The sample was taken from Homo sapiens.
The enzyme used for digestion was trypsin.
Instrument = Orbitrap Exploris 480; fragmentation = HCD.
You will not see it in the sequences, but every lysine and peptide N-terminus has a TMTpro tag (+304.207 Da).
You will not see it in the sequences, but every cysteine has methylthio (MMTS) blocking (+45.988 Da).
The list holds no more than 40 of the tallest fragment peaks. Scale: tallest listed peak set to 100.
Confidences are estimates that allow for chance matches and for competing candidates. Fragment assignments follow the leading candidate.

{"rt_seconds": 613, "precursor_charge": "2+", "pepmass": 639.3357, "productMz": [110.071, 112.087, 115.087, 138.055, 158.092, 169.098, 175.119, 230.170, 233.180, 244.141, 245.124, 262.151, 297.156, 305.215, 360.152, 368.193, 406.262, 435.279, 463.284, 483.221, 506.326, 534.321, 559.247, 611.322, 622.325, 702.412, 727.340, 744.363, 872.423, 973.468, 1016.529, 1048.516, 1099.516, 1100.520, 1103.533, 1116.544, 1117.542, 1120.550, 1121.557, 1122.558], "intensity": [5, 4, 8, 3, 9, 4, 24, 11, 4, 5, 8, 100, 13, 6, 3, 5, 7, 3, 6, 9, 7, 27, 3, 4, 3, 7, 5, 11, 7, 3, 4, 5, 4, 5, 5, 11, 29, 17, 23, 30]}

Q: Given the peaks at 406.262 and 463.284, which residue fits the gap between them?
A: The observed gap, 57.022, agrees with the residue mass of glycine (G), 57.021.

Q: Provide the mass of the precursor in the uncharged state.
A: 1276.657 Da. Working: subtract the proton mass 1.00728 from the m/z, then multiply by 2.

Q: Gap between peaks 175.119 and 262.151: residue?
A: Subtraction gives 87.032, which matches the residue mass of serine (S) (87.032).

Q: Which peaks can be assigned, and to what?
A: 175.12 is y1, 262.15 is y2, 744.36 is y7, 872.42 is y9, 406.26 is b1, 463.28 is b2, 534.32 is b3, 702.41 is b5, 1016.53 is b8, 158.09 is y1-NH3, 244.14 is y2-H2O, 245.12 is y2-NH3, 360.15 is y3-NH3, 559.25 is y5-NH3, 727.34 is y7-NH3, 506.33 is a3, 169.10 is internal-AP, 297.16 is internal-PAQ, 368.19 is internal-APAQ, 483.22 is internal-PAQAD, 112.09 is imm(R-NH3), 305.22 is intact tag

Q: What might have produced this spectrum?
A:
1. TGAPAQADSR: confident

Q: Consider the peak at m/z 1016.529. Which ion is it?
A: That peak, m/z 1016.529, is b8: the first 8 residues (TGAPAQAD), charge 1+.

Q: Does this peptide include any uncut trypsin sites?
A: Missed cleavages: none.

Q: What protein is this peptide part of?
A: Transcription factor BTF3 (BTF3, P20290), residues 4 to 13.